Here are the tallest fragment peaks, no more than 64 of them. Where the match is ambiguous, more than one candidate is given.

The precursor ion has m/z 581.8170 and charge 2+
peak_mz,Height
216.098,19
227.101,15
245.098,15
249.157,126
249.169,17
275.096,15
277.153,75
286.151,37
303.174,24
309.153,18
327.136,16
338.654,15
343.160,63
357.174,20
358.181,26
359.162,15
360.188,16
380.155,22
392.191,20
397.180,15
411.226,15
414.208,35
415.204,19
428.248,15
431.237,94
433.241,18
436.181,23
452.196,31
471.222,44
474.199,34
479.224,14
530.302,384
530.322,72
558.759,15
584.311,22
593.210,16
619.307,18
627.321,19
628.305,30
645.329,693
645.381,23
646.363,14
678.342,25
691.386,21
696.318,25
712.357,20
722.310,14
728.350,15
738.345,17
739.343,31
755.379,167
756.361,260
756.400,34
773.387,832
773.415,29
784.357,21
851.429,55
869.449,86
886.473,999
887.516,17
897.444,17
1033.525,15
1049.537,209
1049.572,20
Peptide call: LYLQDVQQR
Reliability: 99%
Modified residues: none
Formula: C51H83N15O16
Calculated mass: 1161.6142 Da
Precursor error: +4.5 ppm
Explained intensity: 80%
Order taken from the database: Q8-R9
Peak annotations:
* 249.16 = a2
* 277.15 = b2
* 286.15 = y2-NH3
* 303.17 = y2
* 343.16 = int QDV
* 357.17 = int LQD
* 414.21 = y3-NH3
* 431.24 = y3
* 530.30 = y4
* 627.32 = y5-H2O
* 628.31 = y5-NH3
* 645.33 = y5
* 755.38 = y6-H2O
* 756.36 = y6-NH3
* 773.39 = y6
* 869.45 = y7-NH3
* 886.47 = y7
* 1049.54 = y8

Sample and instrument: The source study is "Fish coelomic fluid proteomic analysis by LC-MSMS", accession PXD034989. Protein digestion was performed with trypsin. Analysis was carried out on timsTOF Pro.